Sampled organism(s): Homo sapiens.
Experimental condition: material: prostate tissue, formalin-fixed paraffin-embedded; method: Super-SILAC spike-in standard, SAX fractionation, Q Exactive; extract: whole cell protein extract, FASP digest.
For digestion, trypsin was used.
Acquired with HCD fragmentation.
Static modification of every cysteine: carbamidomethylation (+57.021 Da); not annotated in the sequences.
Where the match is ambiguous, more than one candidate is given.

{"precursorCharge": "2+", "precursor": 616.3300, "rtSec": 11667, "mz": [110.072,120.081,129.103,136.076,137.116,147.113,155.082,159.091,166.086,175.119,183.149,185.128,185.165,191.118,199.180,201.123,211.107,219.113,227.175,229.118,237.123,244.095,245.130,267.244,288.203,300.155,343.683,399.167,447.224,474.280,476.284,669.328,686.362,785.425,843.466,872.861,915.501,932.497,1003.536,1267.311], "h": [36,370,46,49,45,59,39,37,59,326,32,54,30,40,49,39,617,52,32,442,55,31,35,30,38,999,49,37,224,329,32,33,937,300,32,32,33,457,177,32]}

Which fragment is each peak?
120.081 imm(F)
159.091 imm(W)
175.119 y(1)
191.118 int. AF-CO
201.123 a(2)
211.107 b(2)-H2O
219.113 int. AF
229.118 b(2)
288.203 y(2)
300.155 b(3)
343.683 y(5)^2+
399.167 int. PDW
447.224 b(4)
474.280 y(3)
669.328 y(5)-NH3
686.362 y(5)
785.425 y(6)
932.497 y(7)
1003.536 y(8)

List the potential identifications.
#1 [+42.0106]-SVAFVPDWLR | 99%

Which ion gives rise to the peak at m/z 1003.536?
At m/z 1003.536 the ion is y(8), which denotes the last 8 residues (AFVPDWLR), charge 1+.

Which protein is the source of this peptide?
SS18-like protein 2 (SS18L2, Q9UHA2), residues 2 to 11.